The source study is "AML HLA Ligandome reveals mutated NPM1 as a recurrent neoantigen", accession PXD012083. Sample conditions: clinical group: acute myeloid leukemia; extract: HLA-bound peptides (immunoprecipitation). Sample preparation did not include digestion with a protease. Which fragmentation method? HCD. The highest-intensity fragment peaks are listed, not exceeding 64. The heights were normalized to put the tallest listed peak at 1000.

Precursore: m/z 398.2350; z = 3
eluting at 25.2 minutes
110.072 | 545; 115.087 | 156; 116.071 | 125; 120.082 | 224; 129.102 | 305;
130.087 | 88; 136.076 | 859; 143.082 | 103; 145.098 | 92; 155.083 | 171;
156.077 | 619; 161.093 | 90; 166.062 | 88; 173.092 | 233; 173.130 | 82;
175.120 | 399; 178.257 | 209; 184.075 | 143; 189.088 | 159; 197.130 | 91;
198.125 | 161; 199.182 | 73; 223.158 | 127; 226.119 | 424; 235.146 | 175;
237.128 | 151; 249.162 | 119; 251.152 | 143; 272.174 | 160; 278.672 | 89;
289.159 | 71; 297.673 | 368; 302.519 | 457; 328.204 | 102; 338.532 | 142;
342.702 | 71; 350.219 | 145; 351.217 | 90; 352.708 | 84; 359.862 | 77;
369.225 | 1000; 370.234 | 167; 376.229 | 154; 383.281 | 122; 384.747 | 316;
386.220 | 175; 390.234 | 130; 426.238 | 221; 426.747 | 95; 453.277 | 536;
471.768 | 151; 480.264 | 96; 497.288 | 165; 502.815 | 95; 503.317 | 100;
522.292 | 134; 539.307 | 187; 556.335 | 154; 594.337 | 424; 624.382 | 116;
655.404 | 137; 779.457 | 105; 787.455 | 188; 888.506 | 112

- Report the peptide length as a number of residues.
  10 residues.

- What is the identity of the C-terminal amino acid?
  Arginine (R).

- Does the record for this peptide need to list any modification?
  No modification to report.

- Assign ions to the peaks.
  175.12: y(1) +R, 556.34: y(4) +PQR, 278.67: y(4)++, 655.40: y(5) +V, 328.20: y(5)++, 384.75: y(6)++ +I, 453.28: y(7)++ +H, 302.52: y(7)+++, 502.82: y(8)++ +V, 369.23: y(9)+++ +T, 189.09: b(2) +ST, 539.31: y(4)-NH3, 376.23: y(6)-NH3++, 161.09: a(2), 350.22: int VHI, 110.07: imm H, 503.32: y(8)++ 13C

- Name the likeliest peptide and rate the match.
  STVHIVPQRR, 99%